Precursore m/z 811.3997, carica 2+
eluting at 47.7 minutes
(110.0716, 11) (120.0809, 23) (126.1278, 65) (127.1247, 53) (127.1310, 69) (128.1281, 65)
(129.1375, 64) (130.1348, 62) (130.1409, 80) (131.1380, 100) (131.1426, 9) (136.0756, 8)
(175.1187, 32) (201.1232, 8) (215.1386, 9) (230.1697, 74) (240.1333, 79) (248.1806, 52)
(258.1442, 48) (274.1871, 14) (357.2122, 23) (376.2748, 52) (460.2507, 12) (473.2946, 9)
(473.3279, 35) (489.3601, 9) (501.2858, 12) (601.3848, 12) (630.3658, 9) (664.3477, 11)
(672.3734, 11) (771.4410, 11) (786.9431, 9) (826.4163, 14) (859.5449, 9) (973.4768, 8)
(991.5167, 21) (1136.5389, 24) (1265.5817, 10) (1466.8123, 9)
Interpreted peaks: {"y1 +R": 175.1187, "y2 +V": 274.1871, "y4 +GE": 460.2507, "y7 +TQH": 826.4163, "y8 +F": 973.4768, "y9 +Y": 1136.5389, "y10 +E": 1265.5817, "b2 +[Carbamyl]-TL": 258.1442, "b3 +V": 357.2122, "b2-H2O": 240.1333, "imm H": 110.0716, "imm F": 120.0809, "imm Y": 136.0756}
Suggested sequence: [Carbamyl]-TLVEYFTQHGEVR (99%)
Elemental formula: C72H108N20O23; Precursor error: -2.9 ppm; Bond coverage: 8 of 12; Protein match: DNA-binding protein SMUBP-2 (IGHMBP2, P38935); Location: 625-637; Neutral mass: 1620.785 Da; Residues the ladder does not order: T1-L2, T7-H9, G10-E11

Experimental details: Sample from Homo sapiens. The enzyme used for digestion was trypsin. Fragmentation method: HCD.